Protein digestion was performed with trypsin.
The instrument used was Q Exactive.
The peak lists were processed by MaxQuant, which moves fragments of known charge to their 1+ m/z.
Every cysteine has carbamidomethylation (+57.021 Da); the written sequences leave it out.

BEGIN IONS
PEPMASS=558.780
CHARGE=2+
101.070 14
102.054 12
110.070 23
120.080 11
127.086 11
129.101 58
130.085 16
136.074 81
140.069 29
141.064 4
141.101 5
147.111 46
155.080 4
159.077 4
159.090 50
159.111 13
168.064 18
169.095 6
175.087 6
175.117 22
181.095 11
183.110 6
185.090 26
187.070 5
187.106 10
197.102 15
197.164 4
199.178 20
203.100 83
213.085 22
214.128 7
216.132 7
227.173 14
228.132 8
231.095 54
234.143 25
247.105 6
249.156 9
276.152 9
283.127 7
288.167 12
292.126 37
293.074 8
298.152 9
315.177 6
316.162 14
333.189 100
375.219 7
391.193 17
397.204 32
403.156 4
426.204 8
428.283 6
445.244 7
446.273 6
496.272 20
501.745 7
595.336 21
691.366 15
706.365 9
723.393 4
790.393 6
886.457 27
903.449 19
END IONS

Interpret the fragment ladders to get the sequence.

The precursor is at m/z 558.780, its charge is 2+, and its neutral mass is 1115.545 Da.

y series, reading in from the C-terminus, initial value water plus a proton (19.018):
y1 147.111: +128.093 = K
y2 234.143: +87.032 = S
y3 397.204: +163.061 = Y
y4 496.272: +99.068 = V
y5 595.336: +99.064 = V
y6 723.393: +128.057 = Q
y7 886.457: +163.064 = Y
MH+ exceeds the last y ion by 230.10, corresponding to perhaps E + T, or M + V (order unknown)

Putting the steps together: {230.10}YQVVYSK. This is not a full sequence.

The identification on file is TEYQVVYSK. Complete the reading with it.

Gap 230.10 -> TE (230.090)
Its calculated mass is 1115.550 Da, and the precursor gives 1115.545.

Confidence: 0.99
Explained peaks: a2 203.100 | Imm-Y 136.074 | y1-H2O 129.101 | b2 231.095 | y1 147.111 | y3 397.204 | y7 886.457 | y2 234.143 | b2-H2O 213.085 | y5 595.336 | y4 496.272 | internal YQV 391.193 | y1-NH3 130.085 | Imm-Q 101.070 | Imm-E 102.054 | y6-NH3 706.365 | y2-H2O 216.132 | y6 723.393